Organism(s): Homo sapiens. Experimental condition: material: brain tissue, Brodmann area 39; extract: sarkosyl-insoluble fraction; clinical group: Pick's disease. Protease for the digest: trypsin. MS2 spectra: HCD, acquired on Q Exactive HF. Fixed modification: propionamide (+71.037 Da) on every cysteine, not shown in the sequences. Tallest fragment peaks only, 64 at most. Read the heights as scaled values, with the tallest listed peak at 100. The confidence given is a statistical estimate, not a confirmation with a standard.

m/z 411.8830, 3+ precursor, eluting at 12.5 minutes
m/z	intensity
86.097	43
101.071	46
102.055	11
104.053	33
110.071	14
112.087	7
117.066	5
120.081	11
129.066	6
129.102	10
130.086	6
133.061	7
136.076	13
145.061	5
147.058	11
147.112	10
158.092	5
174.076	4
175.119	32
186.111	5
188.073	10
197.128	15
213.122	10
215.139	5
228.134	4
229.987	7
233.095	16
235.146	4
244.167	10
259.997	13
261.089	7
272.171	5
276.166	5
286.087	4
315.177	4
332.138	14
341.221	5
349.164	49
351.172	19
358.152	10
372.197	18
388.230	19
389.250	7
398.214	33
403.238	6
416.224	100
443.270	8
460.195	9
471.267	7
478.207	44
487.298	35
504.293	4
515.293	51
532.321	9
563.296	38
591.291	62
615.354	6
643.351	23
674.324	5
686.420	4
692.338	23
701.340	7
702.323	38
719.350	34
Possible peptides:
#1 RGTTVQLECR (confidence 99%)
Formula: C49H88N18O17S
Calculated monoisotopic mass: 1232.6296 Da
Bonds covered: 7 of 9
Protein match: Neurofascin (NFASC, O94856)
Location: 535-544
Protein's organism: Homo sapiens
Observed mass: 1232.627 Da
Ion assignments:
imm. L/I 86.097
imm. Q 101.071
imm. E 102.055
imm. R-NH3 112.087
b3++ 158.092
y1+ 175.119
VQ internal 228.134
b3+ 315.177
y2-NH3+ 332.138
y2+ 349.164
y5-H2O++ 351.172
a4+ 388.230
b4-H2O+ 398.214
b4+ 416.224
y3-H2O+ 460.195
y3+ 478.207
a5+ 487.298
b5+ 515.293
y4+ 591.291
a6+ 615.354
b6+ 643.351
y5-H2O+ 701.340
y5-NH3+ 702.323
y5+ 719.350